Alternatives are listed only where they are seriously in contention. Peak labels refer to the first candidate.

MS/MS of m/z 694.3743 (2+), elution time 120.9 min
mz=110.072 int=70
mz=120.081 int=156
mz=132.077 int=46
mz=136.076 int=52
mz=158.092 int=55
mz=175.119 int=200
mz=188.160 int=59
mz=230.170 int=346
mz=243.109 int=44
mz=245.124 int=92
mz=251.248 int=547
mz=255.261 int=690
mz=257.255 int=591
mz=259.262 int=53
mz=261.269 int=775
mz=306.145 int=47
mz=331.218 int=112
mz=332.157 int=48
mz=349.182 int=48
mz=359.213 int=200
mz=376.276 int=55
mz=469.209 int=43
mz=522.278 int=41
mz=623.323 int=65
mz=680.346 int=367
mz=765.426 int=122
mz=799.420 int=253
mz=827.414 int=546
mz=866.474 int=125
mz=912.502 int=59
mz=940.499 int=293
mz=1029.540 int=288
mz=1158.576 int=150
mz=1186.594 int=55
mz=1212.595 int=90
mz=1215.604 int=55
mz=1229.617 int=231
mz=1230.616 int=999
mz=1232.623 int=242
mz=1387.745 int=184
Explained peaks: y1 +R at 175.12, y3 +SS at 349.18, y7 at 765.43, y8 +T at 866.47, y9 +Y at 1029.54, b1 +[TMT6plex]-E at 359.21, b2 +Y at 522.28, b3 +T at 623.32, b4 +G at 680.35, b5 +F at 827.41, b6 +L at 940.50, y1-NH3 at 158.09, y2-NH3 at 245.12, y3-NH3 at 332.16, a1 at 331.22, a5 at 799.42, a6 at 912.50, parent at 1387.75, internal-TGF at 306.15, internal-YTGF at 469.21, imm. F at 120.08, imm. Y at 136.08, intact tag at 230.17
Best match: [TMT6plex]-EYTGFLVSSR [99%]
Modified residues: a TMT 6/10/11-plex tag on the N-terminus
Theoretical neutral mass: 1386.7346 Da
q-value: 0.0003
Measured neutral mass: 1386.734 Da
Residues whose order the peaks leave open: none

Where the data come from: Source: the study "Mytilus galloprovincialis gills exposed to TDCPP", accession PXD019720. The sample material stems from Mytilus galloprovincialis. Protease: trypsin. Spectra were acquired on LTQ Orbitrap Elite.